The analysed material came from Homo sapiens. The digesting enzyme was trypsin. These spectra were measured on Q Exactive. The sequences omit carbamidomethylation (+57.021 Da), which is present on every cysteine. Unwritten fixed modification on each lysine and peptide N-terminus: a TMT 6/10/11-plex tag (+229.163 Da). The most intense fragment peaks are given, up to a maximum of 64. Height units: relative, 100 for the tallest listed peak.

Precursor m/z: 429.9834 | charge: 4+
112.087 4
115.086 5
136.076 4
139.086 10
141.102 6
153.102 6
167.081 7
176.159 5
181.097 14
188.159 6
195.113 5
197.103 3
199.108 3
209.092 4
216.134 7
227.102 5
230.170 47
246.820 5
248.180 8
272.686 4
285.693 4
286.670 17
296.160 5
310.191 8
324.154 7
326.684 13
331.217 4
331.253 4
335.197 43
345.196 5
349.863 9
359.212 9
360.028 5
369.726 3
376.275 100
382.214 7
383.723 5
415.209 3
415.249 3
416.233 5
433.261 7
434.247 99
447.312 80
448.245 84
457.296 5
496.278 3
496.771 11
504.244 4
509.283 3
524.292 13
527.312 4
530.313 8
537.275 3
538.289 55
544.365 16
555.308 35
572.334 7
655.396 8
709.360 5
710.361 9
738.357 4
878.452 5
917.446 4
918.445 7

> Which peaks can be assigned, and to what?
376.275 y1 +K
447.312 y2 +A
544.365 y3 +P
272.686 y3^2+
359.212 b1 +E
416.233 b2 +G
572.334 b3 +R
286.670 b3^2+
335.197 b4^2+ +P
383.723 b5^2+ +P
448.245 b6^2+ +E
496.771 b7^2+ +P
555.308 b3-17
326.684 b4-17^2+
878.452 b6-17
538.289 b8-98^2+
331.217 a1
195.113 int(PP)
199.108 int(PE-28)
209.092 int(PE-18)
227.102 int(PE)
324.154 int(PPE)
112.087 immonium R-17
230.170 cleaved tag

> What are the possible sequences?
EGRPPEPT[Phospho]PAK - very strong

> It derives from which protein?
Serine/arginine repetitive matrix protein 2 (SRRM2, Q9UQ35), residues 2592 to 2602.

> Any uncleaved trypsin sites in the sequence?
None.

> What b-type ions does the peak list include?
b1, b2, b3, b4, b5, b6 and b7.

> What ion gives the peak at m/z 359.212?
The ion b1 accounts for m/z 359.212: the first residue (E), charge 1+.